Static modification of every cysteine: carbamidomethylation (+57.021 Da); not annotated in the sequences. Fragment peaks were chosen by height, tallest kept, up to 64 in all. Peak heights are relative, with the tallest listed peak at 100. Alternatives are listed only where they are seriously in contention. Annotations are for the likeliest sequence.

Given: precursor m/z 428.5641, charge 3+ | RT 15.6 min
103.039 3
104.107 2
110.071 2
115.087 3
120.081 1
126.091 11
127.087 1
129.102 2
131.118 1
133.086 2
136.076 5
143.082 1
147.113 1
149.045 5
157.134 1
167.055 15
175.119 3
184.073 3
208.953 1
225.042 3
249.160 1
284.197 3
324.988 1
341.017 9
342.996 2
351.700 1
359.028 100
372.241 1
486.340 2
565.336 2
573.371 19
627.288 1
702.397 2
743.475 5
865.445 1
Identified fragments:
m/z 110.071: imm H
m/z 115.087: a2
m/z 120.081: imm F
m/z 126.091: imm K(ac)-NH3
m/z 129.102: y1-H2O
m/z 136.076: imm Y
m/z 143.082: b2
m/z 147.113: y1
m/z 351.700: y5^2
m/z 565.336: y4
m/z 702.397: y5
Proposed peptides:
1. AALYYHFK[Acetyl]TK (good, 90%)
Modifications: acetylation on K8
Theoretical neutral mass: 1282.6710 Da
Precursor mass error: -0.4 ppm
Explained intensity: 15%
Bond coverage: 4 of 9
Precursor neutral mass: 1282.670 Da
Order not shown by the fragments: L3-Y5, F7-T9

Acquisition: The analysed material came from Streptomyces coelicolor. Mycelium from TSB with 50 mM glucose was lysed in urea buffer with deacetylase inhibitors, TCA-precipitated and trypsin-digested. Acetyl- or succinyl-lysine peptides were enriched with antibody beads and run by nanoLC-MS/MS, data-dependent top 20, on a Q Exactive Orbitrap. Sample conditions: strain: M145; material: mycelium cells; medium: TSB with 50 mM glucose; time: log phase, 2 days. Proteolysis was carried out with trypsin. The mass spectrometer used was Q Exactive HF-X, with HCD as the fragmentation method.